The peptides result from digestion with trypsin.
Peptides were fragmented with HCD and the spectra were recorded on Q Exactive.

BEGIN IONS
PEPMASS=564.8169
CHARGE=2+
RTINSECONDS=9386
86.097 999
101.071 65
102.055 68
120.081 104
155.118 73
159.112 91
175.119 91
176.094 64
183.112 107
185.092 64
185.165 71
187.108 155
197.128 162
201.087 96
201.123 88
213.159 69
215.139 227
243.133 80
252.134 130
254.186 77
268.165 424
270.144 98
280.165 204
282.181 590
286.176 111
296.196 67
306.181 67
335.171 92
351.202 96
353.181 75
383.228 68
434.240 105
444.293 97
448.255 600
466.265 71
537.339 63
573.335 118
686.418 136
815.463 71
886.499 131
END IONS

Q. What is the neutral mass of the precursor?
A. The neutral mass is 1127.619 Da, from (m/z − 1.00728) × 2.

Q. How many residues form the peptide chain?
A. It contains 10 residues.

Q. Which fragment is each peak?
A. imm(L/I) at 86.097; a1 at 102.055; y1 at 175.119; a2 at 215.139; b2 at 243.133; a3 at 286.176; y4 at 444.293; y5 at 573.335; y6 at 686.418; y7 at 815.463; y8 at 886.499

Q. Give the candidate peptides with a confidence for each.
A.
1. ELAELEGLVR [secure]

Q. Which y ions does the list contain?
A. y1, y4, y5, y6, y7 and y8.